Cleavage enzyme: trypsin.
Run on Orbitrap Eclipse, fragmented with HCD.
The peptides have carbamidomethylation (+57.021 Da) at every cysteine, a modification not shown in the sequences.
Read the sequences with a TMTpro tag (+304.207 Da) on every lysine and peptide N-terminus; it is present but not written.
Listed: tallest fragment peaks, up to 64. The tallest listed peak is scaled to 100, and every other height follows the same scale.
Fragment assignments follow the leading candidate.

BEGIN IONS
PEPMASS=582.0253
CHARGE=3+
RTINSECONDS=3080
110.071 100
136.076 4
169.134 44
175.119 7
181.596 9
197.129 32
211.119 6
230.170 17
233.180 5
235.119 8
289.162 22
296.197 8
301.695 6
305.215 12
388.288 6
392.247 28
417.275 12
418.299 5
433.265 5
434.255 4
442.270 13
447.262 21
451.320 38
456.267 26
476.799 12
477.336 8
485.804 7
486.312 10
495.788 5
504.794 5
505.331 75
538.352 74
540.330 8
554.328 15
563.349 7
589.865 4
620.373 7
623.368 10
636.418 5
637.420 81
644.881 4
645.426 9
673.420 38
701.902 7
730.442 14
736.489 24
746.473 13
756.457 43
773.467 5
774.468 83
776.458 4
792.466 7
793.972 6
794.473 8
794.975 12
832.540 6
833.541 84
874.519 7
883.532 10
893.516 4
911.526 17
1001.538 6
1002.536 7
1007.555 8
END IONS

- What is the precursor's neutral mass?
  1743.054 Da, obtained as 3 × (m/z − 1.00728).

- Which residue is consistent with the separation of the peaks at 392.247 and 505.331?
  Observed difference: 113.084. Matching residue: leucine or isoleucine (L/I). Residue mass: 113.084.

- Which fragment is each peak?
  {"y1 +K": 451.32, "y2 +S": 538.35, "y3 +V": 637.42, "y4 +V": 736.49, "y5 +P": 833.54, "y5^2": 417.28, "y6^2 +H": 485.80, "y9^2 +PAT": 620.37, "b1 +S": 392.25, "b2 +L": 505.33, "b4 +PA": 673.42, "b5 +T": 774.47, "b6 +H": 911.53, "b6^2": 456.27, "b7^2 +P": 504.79, "b8^2 +V": 554.33, "y6-H2O^2": 476.80, "b5-H2O": 756.46, "b6-H2O": 893.52, "b6-H2O^2": 447.26, "b7-H2O^2": 495.79, "a2": 477.34, "a4": 645.43, "a5": 746.47, "a6": 883.53, "internal PV-CO": 169.13, "internal PV": 197.13, "internal HP": 235.12, "internal PVV": 296.20, "Imm-H": 110.07, "tag ion": 305.22}

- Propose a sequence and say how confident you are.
  SLPATHPVVSK
ID confidence: 0.99
Other candidates: none close